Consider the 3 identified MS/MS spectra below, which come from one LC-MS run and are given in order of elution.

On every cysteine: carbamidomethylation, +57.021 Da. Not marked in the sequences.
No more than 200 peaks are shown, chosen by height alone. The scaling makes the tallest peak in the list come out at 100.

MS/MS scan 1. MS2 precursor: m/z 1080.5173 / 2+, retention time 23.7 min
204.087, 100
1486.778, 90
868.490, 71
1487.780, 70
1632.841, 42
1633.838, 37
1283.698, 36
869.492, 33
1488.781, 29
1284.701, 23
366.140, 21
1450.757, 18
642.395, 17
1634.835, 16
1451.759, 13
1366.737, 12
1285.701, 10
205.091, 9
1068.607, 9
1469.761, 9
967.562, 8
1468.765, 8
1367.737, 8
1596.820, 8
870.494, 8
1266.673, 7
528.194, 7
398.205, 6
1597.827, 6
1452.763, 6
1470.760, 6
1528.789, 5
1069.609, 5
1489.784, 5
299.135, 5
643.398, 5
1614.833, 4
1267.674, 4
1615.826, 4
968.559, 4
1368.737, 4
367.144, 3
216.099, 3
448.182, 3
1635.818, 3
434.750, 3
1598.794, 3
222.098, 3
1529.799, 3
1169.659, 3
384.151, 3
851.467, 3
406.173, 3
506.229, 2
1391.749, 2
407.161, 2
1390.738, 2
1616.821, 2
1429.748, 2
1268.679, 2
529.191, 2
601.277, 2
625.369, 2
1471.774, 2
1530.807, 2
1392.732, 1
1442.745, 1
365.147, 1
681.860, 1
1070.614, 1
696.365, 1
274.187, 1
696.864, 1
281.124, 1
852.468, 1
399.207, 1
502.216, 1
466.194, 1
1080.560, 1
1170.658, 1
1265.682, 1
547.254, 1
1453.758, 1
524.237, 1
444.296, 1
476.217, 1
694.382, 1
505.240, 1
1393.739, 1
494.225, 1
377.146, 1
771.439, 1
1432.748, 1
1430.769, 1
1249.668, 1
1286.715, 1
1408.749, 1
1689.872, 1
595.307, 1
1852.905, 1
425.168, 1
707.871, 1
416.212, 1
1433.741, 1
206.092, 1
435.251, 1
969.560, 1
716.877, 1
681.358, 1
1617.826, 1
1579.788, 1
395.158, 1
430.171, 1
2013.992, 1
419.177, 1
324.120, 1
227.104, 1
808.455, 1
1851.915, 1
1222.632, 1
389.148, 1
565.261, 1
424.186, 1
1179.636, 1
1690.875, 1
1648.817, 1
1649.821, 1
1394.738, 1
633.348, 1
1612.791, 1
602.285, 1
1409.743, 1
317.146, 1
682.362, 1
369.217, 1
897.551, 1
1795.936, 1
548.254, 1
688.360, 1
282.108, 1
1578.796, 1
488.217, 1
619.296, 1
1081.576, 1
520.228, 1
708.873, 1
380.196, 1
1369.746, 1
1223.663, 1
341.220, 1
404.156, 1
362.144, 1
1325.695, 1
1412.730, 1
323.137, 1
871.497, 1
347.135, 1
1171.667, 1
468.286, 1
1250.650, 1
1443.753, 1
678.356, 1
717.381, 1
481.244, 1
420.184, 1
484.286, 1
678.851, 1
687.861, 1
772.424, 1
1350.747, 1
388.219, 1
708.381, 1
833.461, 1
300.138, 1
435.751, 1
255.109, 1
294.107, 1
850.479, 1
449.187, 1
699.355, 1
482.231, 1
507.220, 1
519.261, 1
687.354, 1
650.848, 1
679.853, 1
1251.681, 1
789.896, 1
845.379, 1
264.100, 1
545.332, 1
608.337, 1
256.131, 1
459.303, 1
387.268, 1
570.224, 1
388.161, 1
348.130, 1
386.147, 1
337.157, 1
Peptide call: N[Glycan:HexNAc2Hex2Fuc1]TTVPEPTGIVR, 90%
Elemental formula: C89H150N18O43
Calculated mass: 2159.0104 Da
Mass error: +4.5 ppm
Matched intensity: 74%
Protein match: Possible lysine-specific histone demethylase 1-like (LOC113514762, A0ABM3MBA7)
Measured neutral mass: 2159.020 Da
Ions assigned: 204.087 = oxonium HexNAc | 205.091 = oxonium HexNAc isotope | 206.092 = oxonium HexNAc 2nd isotope | 216.099 = b2 | 227.104 = internal PE | 256.131 = internal PTG | 274.187 = y2 | 299.135 = b3-H2O | 300.138 = b3-H2O isotope | 366.140 = oxonium HexHexNAc | 367.144 = oxonium HexHexNAc isotope | 369.217 = internal PTGI | 388.219 = a4 | 398.205 = b4-H2O | 399.207 = b4-H2O isotope | 416.212 = b4 | 434.750 = y8++ | 435.251 = y8++ isotope | 435.751 = y8++ 2nd isotope | 444.296 = y4 | 468.286 = internal PTGIV | 528.194 = oxonium Hex2HexNAc | 595.307 = internal PEPTGI | 625.369 = y6-NH3 | 642.395 = y6 | 643.398 = y6 isotope | 771.439 = y7 | 851.467 = y8-NH3 | 852.468 = y8-NH3 isotope | 868.490 = y8 | 869.492 = y8 isotope | 870.494 = y8 2nd isotope | 871.497 = y8 3rd isotope | 967.562 = y9 | 968.559 = y9 isotope | 969.560 = y9 2nd isotope | 1068.607 = y10 | 1069.609 = y10 isotope | 1070.614 = y10 2nd isotope | 1169.659 = y11 | 1170.658 = y11 isotope | 1171.667 = y11 2nd isotope | 1283.698 = Y0 | 1284.701 = Y0 isotope | 1285.701 = Y0 2nd isotope | 1286.715 = Y0 3rd isotope | 1486.778 = Y1 | 1487.780 = Y1 isotope | 1488.781 = Y1 2nd isotope | 1489.784 = Y1 3rd isotope | 1632.841 = Y1+Fuc | 1633.838 = Y1+Fuc isotope | 1634.835 = Y1+Fuc 2nd isotope | 1689.872 = Y2 | 1690.875 = Y2 isotope

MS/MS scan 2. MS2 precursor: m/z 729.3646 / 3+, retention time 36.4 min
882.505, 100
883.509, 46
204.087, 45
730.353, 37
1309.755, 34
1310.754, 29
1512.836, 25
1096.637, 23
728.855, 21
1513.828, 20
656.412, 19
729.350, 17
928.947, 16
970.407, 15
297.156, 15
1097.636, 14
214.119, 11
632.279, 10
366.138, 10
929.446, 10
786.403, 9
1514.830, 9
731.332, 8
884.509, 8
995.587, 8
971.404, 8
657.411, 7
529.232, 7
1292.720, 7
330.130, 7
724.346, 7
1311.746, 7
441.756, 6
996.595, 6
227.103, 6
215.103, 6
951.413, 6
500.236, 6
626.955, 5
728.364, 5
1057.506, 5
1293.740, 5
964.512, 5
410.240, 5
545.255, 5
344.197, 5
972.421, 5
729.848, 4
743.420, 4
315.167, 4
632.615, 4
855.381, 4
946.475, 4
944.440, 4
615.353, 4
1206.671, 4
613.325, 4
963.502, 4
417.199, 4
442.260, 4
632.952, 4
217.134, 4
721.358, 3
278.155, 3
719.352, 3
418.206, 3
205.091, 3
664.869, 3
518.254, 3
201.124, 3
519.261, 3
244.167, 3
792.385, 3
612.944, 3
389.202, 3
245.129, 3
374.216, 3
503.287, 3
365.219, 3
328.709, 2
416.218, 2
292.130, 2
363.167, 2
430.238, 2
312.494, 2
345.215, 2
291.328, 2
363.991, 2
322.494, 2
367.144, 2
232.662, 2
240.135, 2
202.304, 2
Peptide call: NVTIPEPTAIVR plus an N-glycan near 876 Da; its composition is open, 90%
Measured neutral mass: 2185.072 Da
Ions assigned: 201.124 = internal VT | 204.087 = oxonium HexNAc | 205.091 = oxonium HexNAc isotope | 214.119 = b2 | 227.103 = internal PE | 297.156 = b3-H2O | 315.167 = b3 | 328.709 = y6++ | 366.138 = oxonium HexHexNAc | 367.144 = oxonium HexHexNAc isotope | 410.240 = b4-H2O | 441.756 = y8++ | 442.260 = y8++ isotope | 656.412 = y6 | 657.411 = y6 isotope | 882.505 = y8 | 883.509 = y8 isotope | 884.509 = y8 2nd isotope | 995.587 = y9 | 996.595 = y9 isotope | 1096.637 = y10 | 1097.636 = y10 isotope | 1309.755 = Y0 | 1310.754 = Y0 isotope | 1311.746 = Y0 2nd isotope | 1512.836 = Y1 | 1513.828 = Y1 isotope | 1514.830 = Y1 2nd isotope

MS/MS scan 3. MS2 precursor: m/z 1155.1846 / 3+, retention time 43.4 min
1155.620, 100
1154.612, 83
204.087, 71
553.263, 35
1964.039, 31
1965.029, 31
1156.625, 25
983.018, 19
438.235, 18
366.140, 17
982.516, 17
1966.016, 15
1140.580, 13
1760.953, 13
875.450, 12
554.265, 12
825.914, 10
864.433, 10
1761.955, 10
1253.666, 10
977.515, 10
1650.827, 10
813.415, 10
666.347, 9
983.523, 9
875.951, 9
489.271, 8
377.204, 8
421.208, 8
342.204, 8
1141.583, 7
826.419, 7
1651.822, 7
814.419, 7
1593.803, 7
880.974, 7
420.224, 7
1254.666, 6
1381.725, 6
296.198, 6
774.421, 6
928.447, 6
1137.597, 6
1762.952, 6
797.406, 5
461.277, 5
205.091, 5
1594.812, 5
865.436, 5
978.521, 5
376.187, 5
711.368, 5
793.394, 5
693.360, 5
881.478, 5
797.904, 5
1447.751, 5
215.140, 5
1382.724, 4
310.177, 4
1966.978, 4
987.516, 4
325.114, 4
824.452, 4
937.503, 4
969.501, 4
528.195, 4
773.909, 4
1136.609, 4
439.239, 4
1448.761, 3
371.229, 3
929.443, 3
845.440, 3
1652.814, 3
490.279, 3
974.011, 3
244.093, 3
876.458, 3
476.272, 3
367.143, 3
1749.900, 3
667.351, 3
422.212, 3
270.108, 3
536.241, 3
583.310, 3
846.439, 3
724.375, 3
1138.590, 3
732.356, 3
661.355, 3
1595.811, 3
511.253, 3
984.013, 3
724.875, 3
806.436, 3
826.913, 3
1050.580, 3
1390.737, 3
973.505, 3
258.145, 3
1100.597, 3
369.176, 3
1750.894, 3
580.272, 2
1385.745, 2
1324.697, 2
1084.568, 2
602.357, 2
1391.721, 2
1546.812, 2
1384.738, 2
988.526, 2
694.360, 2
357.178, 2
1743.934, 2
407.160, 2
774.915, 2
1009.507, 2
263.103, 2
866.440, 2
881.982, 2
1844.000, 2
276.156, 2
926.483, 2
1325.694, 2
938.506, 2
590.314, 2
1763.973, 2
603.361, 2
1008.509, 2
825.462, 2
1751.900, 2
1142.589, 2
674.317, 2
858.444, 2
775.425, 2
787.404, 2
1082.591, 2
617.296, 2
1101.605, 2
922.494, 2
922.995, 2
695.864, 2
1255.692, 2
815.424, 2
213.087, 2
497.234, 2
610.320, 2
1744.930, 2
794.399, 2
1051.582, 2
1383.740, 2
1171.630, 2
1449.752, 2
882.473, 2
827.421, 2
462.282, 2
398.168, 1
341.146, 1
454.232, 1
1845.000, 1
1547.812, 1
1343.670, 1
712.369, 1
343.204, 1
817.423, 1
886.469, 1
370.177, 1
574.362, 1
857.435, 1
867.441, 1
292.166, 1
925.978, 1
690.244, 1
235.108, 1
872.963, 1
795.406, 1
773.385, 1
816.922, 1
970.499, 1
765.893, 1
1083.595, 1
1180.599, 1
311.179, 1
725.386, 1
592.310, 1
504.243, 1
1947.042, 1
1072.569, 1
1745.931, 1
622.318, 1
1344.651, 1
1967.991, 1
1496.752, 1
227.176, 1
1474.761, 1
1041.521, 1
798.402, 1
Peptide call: ITVGPDGALYIAN[Glycan:HexNAc2Hex8]VTEK, 90%
Elemental formula: C143H235N21O76
Calculated mass: 3462.5170 Da
Mass error: +4.3 ppm
Matched intensity: 37%
Measured neutral mass: 3462.532 Da
Ions assigned: 204.087 = oxonium HexNAc | 205.091 = oxonium HexNAc isotope | 213.087 = internal PD | 215.140 = b2 | 244.093 = internal DGA | 258.145 = y2-H2O | 270.108 = internal GPD | 276.156 = y2 | 296.198 = b3-H2O | 341.146 = internal PDGA | 357.178 = internal DGAL | 366.140 = oxonium HexHexNAc | 367.143 = oxonium HexHexNAc isotope | 369.176 = internal VGPD | 370.177 = internal VGPD isotope | 371.229 = b4 | 377.204 = y3 | 454.232 = internal PDGAL | 461.277 = internal ALYI | 462.282 = internal ALYI isotope | 476.272 = y4 | 528.195 = oxonium Hex2HexNAc | 583.310 = b6 | 590.314 = y5 | 617.296 = internal PDGALY | 661.355 = y6 | 693.360 = b8-H2O | 694.360 = b8-H2O isotope | 695.864 = y13++ | 711.368 = b8 | 712.369 = b8 isotope | 724.375 = y14++ | 724.875 = y14++ isotope | 773.909 = y15++ | 806.436 = b9-H2O | 824.452 = b9 | 825.462 = b9 isotope | 880.974 = Y0++ | 881.478 = Y0++ isotope | 881.982 = Y0++ 2nd isotope | 937.503 = y8 | 938.506 = y8 isotope | 969.501 = b10-H2O | 970.499 = b10-H2O isotope | 982.516 = Y1++ | 983.018 = Y1++ isotope | 983.523 = Y1++ 2nd isotope | 987.516 = b10 | 988.526 = b10 isotope | 1050.580 = y9 | 1051.582 = y9 isotope | 1082.591 = b11-H2O | 1083.595 = b11-H2O isotope | 1100.597 = b11 | 1101.605 = b11 isotope | 1171.630 = b12 | 1384.738 = b14 | 1385.745 = b14 isotope | 1390.737 = y13 | 1447.751 = y14 | 1448.761 = y14 isotope | 1449.752 = y14 2nd isotope | 1546.812 = y15 | 1547.812 = y15 isotope | 1760.953 = Y0 | 1761.955 = Y0 isotope | 1762.952 = Y0 2nd isotope | 1964.039 = Y1 | 1965.029 = Y1 isotope | 1966.016 = Y1 2nd isotope

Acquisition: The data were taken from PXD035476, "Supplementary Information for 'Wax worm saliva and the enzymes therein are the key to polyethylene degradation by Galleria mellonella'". The sample under study is from Galleria mellonella. Experimental condition: material: saliva; time: larva; medium: beeswax. Proteins were subjected to digestion with trypsin. Acquisition instrument: Q Exactive HF.